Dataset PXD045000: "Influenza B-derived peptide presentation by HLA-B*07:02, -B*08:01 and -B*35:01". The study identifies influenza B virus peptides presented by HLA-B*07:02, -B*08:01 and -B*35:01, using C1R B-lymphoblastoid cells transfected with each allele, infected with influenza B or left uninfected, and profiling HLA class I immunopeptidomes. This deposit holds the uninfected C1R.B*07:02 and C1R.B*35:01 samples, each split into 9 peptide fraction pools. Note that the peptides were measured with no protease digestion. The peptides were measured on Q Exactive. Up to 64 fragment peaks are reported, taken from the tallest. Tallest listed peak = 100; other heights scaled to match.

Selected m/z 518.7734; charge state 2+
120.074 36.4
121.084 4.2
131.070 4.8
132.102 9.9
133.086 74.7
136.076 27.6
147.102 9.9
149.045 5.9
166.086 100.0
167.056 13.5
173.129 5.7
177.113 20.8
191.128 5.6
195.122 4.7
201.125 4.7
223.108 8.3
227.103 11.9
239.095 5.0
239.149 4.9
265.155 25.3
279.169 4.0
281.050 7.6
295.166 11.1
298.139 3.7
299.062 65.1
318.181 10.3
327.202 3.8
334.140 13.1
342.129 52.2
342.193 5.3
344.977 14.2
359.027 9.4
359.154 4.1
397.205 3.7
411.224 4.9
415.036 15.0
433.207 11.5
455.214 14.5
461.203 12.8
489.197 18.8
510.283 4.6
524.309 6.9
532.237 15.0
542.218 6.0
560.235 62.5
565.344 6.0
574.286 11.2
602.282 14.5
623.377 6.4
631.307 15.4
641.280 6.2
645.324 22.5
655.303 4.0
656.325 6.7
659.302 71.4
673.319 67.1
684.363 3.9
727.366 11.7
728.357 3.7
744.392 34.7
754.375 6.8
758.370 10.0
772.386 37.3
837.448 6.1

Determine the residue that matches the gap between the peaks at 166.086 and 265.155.
The step is 99.069; valine (V) has residue mass 99.068 and matches it.

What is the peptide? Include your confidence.
LPEDFAVVF
Confidence: 99%
Alternative assignments: -

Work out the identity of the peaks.
166.09 is y1, 265.16 is y2, 318.18 is internal FAV, 334.14 is internal DFA, 342.13 is internal PED, 433.21 is internal DFAV, 455.21 is b4, 489.20 is internal PEDF, 560.24 is internal PEDFA, 574.29 is a5, 602.28 is b5, 645.32 is a6, 655.30 is b6-H2O, 659.30 is internal PEDFAV, 673.32 is b6, 744.39 is a7, 754.38 is b7-H2O, 772.39 is b7